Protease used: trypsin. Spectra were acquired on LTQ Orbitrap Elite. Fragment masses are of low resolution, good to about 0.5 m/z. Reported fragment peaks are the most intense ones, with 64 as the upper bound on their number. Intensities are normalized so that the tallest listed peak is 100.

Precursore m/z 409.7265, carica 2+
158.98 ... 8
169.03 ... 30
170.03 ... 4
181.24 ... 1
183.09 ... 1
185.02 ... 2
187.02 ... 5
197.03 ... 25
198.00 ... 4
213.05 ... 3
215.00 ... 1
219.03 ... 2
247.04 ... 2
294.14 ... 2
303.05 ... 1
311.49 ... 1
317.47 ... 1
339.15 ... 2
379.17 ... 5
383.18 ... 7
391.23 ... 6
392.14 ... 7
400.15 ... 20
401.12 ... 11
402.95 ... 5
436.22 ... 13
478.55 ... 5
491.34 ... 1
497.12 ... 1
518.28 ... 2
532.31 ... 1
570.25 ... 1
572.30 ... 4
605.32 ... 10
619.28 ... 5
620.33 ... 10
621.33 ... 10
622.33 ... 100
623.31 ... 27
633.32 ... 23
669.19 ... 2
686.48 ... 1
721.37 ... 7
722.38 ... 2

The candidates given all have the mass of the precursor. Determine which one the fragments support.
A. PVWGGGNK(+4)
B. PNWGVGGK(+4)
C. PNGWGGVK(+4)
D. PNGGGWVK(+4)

It's A: PVWGGGNK(+4). The counts of b and y ions that match are 9 for A, 2 for B, 2 for C and 4 for D.

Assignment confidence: 99%
Annotation: 158.98 [W immonium], 169.03 [a2], 197.03 [b2], 379.17 [y4], 383.18 [b3], 436.22 [y5], 605.32 [y6-NH3], 622.33 [y6], 623.31 [y6 isotope], 721.37 [y7], 722.38 [y7 isotope]